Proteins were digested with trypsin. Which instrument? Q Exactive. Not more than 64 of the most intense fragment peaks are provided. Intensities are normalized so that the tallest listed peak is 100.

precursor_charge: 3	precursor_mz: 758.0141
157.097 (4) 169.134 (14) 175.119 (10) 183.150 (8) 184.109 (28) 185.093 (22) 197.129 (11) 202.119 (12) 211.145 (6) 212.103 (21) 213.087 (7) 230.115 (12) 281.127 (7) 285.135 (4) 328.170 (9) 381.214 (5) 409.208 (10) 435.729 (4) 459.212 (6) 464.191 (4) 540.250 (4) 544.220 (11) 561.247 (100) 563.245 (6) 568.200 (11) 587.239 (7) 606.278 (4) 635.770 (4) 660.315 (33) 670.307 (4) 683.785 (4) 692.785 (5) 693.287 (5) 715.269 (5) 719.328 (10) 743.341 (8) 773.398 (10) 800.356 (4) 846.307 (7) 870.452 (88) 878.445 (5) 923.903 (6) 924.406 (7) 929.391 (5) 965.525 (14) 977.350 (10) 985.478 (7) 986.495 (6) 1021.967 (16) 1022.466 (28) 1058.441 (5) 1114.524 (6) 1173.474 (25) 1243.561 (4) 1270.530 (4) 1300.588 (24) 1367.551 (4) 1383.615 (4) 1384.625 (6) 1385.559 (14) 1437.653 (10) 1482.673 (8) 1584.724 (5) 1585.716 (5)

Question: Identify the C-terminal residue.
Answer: Arginine, R.

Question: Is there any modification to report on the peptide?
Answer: Yes, this peptide carries carbamidomethylation on C17.

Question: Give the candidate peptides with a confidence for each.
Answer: QTPVMMFHGEEDPIVPC[+57.0215]ER
Assignment confidence: 99%
Other contenders: n/a

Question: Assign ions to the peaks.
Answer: int(PV-CO) (169.134), y1 (175.119), int(PI-CO) (183.150), int(PV) (197.129), a2 (202.119), int(PI) (211.145), b2-H2O (212.103), b2-NH3 (213.087), b2 (230.115), y4++ (281.127), int(FH) (285.135), int(PVM) (328.170), b4-NH3 (409.208), y7++ (435.729), int(PVMM) (459.212), y3 (464.191), b5-NH3 (540.250), y4-NH3 (544.220), y4 (561.247), int(PVMMF) (606.278), b11-NH3++ (635.770), y5 (660.315), b6-H2O (670.307), b12-H2O++ (692.785), b12-NH3++ (693.287), y12++ (719.328), int(PVMMFH) (743.341), y6 (773.398), y7 (870.452), y15++ (923.903), y15++ M+1 (924.406), y8 (985.478), y17++ (1021.967), y17++ M+1 (1022.466), y9 (1114.524), y10 (1243.561), b11-NH3 (1270.530), y11 (1300.588), b12-NH3 (1385.559), y12 (1437.653), y13 (1584.724), y13 M+1 (1585.716)

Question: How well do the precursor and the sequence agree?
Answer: Calculation gives m/z 758.0114, hence an error of +3.6 ppm.

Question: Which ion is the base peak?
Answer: The m/z 561.247 peak is y4, meaning the last 4 residues (PCER), charge 1+.

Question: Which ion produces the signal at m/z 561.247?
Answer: What appears at m/z 561.247 is y4, namely the last 4 residues (PCER), charge 1+.

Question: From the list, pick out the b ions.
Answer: b2.